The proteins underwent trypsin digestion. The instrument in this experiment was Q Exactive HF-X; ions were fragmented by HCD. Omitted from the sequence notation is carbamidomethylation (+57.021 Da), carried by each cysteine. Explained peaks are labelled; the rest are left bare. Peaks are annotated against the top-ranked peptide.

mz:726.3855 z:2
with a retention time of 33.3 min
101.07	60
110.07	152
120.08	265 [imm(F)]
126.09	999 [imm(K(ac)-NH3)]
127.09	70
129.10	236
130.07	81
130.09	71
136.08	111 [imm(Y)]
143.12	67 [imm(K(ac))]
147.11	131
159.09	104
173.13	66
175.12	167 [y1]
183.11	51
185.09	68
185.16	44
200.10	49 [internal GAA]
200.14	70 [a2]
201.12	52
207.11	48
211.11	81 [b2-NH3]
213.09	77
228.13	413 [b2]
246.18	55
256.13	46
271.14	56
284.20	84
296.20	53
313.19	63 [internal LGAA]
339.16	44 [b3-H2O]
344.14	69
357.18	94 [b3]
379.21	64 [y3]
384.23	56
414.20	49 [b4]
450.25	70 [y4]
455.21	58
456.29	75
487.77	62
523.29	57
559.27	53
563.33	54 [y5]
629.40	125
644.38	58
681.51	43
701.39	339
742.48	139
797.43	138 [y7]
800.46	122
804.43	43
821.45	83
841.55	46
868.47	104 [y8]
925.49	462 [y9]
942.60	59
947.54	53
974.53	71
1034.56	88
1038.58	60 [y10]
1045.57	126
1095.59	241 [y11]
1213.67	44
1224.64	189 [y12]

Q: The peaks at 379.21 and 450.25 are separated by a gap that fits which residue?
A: The step is 71.04; alanine (A) has residue mass 71.04 and matches it.

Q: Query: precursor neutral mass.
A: Taking the proton mass 1.00728 off the m/z and then multiplying by 2 gives 1450.756 Da.

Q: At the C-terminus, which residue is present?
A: R, that is, arginine.

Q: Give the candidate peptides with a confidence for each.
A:
  GK[Acetyl]EGLGAAYLAGFR [confident, 99%]

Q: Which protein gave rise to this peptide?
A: Glycosyl transferase (SCO1423, Q9RKY2), residues 84 to 97.

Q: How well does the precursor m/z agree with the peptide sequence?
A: A theoretical m/z of 726.3857 puts the error at -0.3 ppm.